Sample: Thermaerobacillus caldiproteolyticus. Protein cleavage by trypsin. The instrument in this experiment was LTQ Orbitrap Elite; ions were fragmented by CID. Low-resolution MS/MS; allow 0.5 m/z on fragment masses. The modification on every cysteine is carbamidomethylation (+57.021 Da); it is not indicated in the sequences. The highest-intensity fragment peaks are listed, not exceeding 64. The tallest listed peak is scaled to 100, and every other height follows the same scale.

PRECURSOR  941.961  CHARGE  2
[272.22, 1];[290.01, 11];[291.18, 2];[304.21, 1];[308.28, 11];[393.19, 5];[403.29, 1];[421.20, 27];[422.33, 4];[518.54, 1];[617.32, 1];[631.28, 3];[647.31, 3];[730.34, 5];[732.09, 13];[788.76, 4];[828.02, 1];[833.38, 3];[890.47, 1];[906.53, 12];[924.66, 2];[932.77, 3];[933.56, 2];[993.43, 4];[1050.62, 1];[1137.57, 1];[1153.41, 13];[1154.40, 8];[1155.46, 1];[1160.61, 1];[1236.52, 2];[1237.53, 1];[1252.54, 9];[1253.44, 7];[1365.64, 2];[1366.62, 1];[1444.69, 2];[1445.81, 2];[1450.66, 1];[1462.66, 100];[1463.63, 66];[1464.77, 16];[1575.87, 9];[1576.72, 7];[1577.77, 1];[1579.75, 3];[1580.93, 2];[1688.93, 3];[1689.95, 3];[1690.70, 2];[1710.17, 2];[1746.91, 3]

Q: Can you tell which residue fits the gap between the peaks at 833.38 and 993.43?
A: The separation is 160.05, consistent with cysteine (C) with carbamidomethylation at residue mass 160.03.

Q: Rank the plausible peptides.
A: HGLIPIVCCGETLEER
Assignment confidence: 99%

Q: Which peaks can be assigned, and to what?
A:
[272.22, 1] [n/a];[290.01, 11] [b3-H2O+];[291.18, 2] [n/a];[304.21, 1] [n/a];[308.28, 11] [b3+];[393.19, 5] [a4+];[403.29, 1] [n/a];[421.20, 27] [b4+];[422.33, 4] [b4+ iso1];[518.54, 1] [n/a];[617.32, 1] [n/a];[631.28, 3] [b6+];[647.31, 3] [y5+];[730.34, 5] [b7+];[732.09, 13] [y12++];[788.76, 4] [n/a];[828.02, 1] [n/a];[833.38, 3] [y7+];[890.47, 1] [b8+];[906.53, 12] [n/a];[924.66, 2] [n/a];[932.77, 3] [n/a];[933.56, 2] [n/a];[993.43, 4] [y8+];[1050.62, 1] [n/a];[1137.57, 1] [n/a];[1153.41, 13] [y9+];[1154.40, 8] [y9+ iso1];[1155.46, 1] [n/a];[1160.61, 1] [n/a];[1236.52, 2] [n/a];[1237.53, 1] [n/a];[1252.54, 9] [y10+];[1253.44, 7] [y10+ iso1];[1365.64, 2] [n/a];[1366.62, 1] [n/a];[1444.69, 2] [y12-H2O+];[1445.81, 2] [y12-H2O+ iso1];[1450.66, 1] [b13+];[1462.66, 100] [y12+];[1463.63, 66] [y12+ iso1];[1464.77, 16] [n/a];[1575.87, 9] [y13+];[1576.72, 7] [y13+ iso1];[1577.77, 1] [n/a];[1579.75, 3] [b14+];[1580.93, 2] [b14+ iso1];[1688.93, 3] [y14+];[1689.95, 3] [y14+ iso1];[1690.70, 2] [n/a];[1710.17, 2] [n/a];[1746.91, 3] [n/a]

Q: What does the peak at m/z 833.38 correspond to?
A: Ion: y7+. m/z: 833.38. Corresponds to the last 7 residues (GETLEER), charge 1+.

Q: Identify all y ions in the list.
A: y5, y7, y8, y9, y10, y12, y13 and y14.